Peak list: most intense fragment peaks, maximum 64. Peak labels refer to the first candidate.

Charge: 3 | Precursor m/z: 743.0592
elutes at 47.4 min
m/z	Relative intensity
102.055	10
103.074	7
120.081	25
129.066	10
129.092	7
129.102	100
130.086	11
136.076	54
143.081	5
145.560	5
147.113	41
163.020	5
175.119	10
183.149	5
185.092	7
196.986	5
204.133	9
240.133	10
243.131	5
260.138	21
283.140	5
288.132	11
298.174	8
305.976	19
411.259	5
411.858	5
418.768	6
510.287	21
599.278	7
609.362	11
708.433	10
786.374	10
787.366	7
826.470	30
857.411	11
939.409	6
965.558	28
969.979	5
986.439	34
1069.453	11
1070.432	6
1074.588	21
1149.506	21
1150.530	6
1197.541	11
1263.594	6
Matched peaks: 102.06 = E immonium; 129.10 = y1-H2O+; 130.09 = y1-NH3+; 136.08 = Y immonium; 147.11 = y1+; 418.77 = y7++; 510.29 = y4+; 609.36 = y5+; 708.43 = y6+; 786.37 = b8+; 857.41 = b9+; 965.56 = y8+; 969.98 = y17-H2O++; 986.44 = b10+; 1149.51 = b11+
Interpretation: KAAQNSGEAEYIEKVVYTVK - 99%
Modified residues: none | Monoisotopic mass: 2226.1532 Da | Precursor mass error: +1.1 ppm | Backbone bonds with an ion: 10 of 19 | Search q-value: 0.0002 | Observed mass: 2226.156 Da | Residues the ladder does not order: K1-E8, Y17-V19

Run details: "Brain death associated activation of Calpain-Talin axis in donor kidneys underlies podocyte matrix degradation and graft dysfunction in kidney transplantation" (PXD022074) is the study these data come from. The sample derives from Homo sapiens. The sample: run type: fraction series; material: kidney cortex biopsy, pooled; fraction: gel slice 05. Digestion: trypsin. The experiment used Q Exactive HF as its mass spectrometer.